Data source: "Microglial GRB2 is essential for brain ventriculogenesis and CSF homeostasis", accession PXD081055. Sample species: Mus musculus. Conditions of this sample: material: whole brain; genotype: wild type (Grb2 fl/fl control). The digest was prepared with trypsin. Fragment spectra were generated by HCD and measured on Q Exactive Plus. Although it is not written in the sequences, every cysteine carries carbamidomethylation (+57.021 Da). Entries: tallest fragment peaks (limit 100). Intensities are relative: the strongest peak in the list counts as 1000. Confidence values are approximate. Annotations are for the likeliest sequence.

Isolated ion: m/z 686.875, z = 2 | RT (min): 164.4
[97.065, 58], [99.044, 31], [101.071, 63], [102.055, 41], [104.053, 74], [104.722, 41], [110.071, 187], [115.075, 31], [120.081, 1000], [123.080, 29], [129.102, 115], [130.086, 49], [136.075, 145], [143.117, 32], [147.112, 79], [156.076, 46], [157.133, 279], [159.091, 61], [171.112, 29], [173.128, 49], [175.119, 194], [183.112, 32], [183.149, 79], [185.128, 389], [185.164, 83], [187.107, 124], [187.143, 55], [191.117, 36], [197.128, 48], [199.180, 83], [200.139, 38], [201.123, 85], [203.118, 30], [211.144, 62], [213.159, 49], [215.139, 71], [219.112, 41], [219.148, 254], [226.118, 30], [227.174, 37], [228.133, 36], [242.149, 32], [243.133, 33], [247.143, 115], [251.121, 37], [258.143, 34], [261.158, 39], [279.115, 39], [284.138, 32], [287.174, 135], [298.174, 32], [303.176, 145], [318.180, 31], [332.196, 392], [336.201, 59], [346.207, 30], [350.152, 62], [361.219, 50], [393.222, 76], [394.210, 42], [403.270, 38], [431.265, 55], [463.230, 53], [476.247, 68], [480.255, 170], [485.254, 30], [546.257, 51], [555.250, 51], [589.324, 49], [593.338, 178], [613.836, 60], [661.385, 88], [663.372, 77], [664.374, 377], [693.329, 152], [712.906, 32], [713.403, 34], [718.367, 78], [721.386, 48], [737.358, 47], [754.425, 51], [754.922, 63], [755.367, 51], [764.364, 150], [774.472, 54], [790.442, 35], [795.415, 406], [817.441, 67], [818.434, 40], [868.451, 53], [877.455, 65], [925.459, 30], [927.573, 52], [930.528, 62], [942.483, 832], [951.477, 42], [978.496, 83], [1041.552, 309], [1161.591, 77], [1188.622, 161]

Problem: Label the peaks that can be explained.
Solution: {"y1": 175.119, "y3": 393.222, "y4": 480.255, "y5": 593.338, "y6": 664.374, "y7": 795.415, "y8": 942.483, "y9": 1041.552, "y10": 1188.622, "b2": 185.128, "b3": 332.196, "b4": 431.265, "y4-NH3": 463.230, "y8-NH3": 925.459, "a2": 157.133, "a4": 403.270, "internal LS-CO": 173.128, "internal LS-H2O": 183.112, "internal FA-CO": 191.117, "internal LS": 201.123, "internal FA": 219.112, "internal FV-CO": 219.148, "internal FV": 247.143, "internal FM-CO": 251.121, "internal LF": 261.158, "internal FM": 279.115, "internal FMA": 350.152, "internal FVF": 394.210, "immonium M": 104.053, "immonium F": 120.081}

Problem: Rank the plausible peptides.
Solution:
- ALFVFMALSFAR	near certain
Likely interfering peptide: DVPWGVDSLITLAFQDQR (3+, m/z 687.35): y2 303.176, y4 546.257, b5 555.250, y5 693.329, y6 764.364, y7 877.455, y8 978.496